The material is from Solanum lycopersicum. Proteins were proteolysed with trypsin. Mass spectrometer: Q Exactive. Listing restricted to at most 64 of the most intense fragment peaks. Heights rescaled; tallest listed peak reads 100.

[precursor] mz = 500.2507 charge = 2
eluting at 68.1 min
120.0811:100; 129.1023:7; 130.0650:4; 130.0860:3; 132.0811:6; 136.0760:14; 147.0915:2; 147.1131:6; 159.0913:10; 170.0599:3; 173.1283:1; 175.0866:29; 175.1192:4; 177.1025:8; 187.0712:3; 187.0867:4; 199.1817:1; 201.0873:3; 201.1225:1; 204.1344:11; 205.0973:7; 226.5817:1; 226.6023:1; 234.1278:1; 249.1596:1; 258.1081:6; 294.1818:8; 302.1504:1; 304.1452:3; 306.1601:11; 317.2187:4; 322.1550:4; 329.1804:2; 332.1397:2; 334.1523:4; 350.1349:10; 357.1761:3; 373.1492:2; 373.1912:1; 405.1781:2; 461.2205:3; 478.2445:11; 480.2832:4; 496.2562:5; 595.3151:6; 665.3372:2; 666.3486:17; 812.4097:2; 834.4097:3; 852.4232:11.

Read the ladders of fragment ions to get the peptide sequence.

A neutral mass of 998.487 Da follows from the precursor at m/z 500.2507 with charge 2+.

We read the y series from the C-terminus, starting from water plus a proton (19.018):
y1 147.1131: +128.0953 = K
y2 204.1344: +57.0213 = G
y3 317.2187: +113.0843 = L/I
y4 480.2832: +163.0645 = Y
y5 595.3151: +115.0319 = D
y6 666.3486: +71.0335 = A
y7 852.4232: +186.0746 = W
What is left from the last y ion to MH+: 147.07 = F

The match is the peptide FWADYIGK. Its calculated mass is 998.486 Da. The ladders do not distinguish L from I.

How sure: very strong
Fragment ions:
immonium F	120.0811
y1-H2O	129.1023
y1-NH3	130.0860
immonium Y	136.0760
y1	147.1131
immonium W	159.0913
int. AD	187.0712
y2	204.1344
a2	306.1601
y3	317.2187
b2	334.1523
int. ADY	350.1349
int. WAD	373.1492
y4	480.2832
y5	595.3151
y6	666.3486
y7-H2O	834.4097
y7	852.4232